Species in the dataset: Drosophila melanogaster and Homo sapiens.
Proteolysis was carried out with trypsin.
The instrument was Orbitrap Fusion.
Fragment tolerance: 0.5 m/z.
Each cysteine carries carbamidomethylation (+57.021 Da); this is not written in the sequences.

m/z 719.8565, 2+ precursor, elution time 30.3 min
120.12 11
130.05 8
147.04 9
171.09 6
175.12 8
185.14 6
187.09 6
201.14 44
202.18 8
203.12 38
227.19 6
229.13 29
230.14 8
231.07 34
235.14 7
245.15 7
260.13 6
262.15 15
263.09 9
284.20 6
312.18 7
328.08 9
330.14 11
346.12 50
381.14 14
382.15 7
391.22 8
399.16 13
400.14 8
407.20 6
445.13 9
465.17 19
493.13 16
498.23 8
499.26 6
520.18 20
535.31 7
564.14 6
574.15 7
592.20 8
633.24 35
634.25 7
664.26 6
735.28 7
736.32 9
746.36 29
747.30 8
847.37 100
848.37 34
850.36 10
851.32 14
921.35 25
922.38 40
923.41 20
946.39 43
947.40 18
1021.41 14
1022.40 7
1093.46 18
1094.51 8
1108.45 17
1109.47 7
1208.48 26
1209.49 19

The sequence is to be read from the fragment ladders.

The precursor ion at m/z 719.8565 carries charge 2+, so its neutral mass is 1437.698 Da.

Reading from the C-terminal end, the y series starts at water plus a proton (19.018):
y1 175.12: +156.10 = R
y2 262.15: +87.03 = S
y3 391.22: +129.07 = E
y4 520.18: +128.96 = E
y5 633.24: +113.06 = L/I
y6 746.36: +113.12 = L/I
y7 847.37: +101.01 = T
y8 946.39: +99.02 = V
y9 1093.46: +147.07 = F
y10 1208.48: +115.02 = D
Gap between the last y ion and the whole peptide (MH+): 230.23 = a gap that could be D + D, or E + T, or M + V

b ions read from the N-terminal end; the starting point is a proton (1.007):
b2 231.07: +230.06 = a gap that could be D + D, or E + T, or M + V
b3 346.12: +115.05 = D
b4 493.13: +147.01 = F
b5 592.20: +99.07 = V

Reading, N- to C-terminus: [230.06]DFVTLLEESR (unresolved stretches are given as masses). L stands for leucine or isoleucine, which have the same mass.

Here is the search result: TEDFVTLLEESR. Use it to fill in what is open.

TE weighs 230.090, for the gap of 230.06.
Peptide mass: 1437.699 Da (calculated).

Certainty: very strong
Interpreted peaks:
120.12	immonium F
175.12	y1
203.12	a2
231.07	b2
245.15	y2-NH3
262.15	y2
328.08	b3-H2O
346.12	b3
391.22	y3
465.17	a4
493.13	b4
520.18	y4
564.14	a5
574.15	b5-H2O
592.20	b5
633.24	y5
634.25	y5 13C
746.36	y6
747.30	y6 13C
847.37	y7
848.37	y7 13C
946.39	y8
947.40	y8 13C
1093.46	y9
1094.51	y9 13C
1208.48	y10
1209.49	y10 13C